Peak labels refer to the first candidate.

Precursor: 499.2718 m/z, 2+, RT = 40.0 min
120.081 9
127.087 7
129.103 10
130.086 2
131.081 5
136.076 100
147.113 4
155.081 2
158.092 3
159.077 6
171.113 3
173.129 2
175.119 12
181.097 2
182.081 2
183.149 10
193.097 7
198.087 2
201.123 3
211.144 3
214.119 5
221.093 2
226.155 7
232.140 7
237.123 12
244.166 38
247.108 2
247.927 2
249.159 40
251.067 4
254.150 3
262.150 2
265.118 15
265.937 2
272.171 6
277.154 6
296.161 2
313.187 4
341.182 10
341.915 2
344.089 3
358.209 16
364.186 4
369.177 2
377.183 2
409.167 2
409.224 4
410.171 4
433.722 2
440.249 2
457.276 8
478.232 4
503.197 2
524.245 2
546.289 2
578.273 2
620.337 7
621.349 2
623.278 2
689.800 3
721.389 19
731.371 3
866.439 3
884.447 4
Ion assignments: y1 +K = 147.113, y2 +P = 244.166, y3 +N = 358.209, y4 +V = 457.276, y5 +Y = 620.337, y6 +T = 721.389, y7 +Y = 884.447, b2 +LY = 277.154, y1-H2O = 129.103, y1-NH3 = 130.086, y2-H2O = 226.155, y3-NH3 = 341.182, y4-NH3 = 440.249, y7-H2O = 866.439, y7-H2O++ = 433.722, a2 = 249.159, int VN = 214.119, int YT-CO = 237.123, int YT-H2O = 247.108, int YT = 265.118, int TYV = 364.186, int YVN = 377.183, int TYVN = 478.232, immonium Y = 136.076
Rank 1: LYTYVNPK - 0.99
Modified residues: none | Molecular formula: C48H72N10O13 | Theoretical neutral mass: 996.5280 Da | Precursor error: +1.0 ppm | Share of listed intensity explained: 69% | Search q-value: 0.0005 | Measured neutral mass: 996.529 Da

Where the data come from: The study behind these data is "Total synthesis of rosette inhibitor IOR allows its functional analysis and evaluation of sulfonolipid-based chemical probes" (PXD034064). The enzyme used for digestion was trypsin.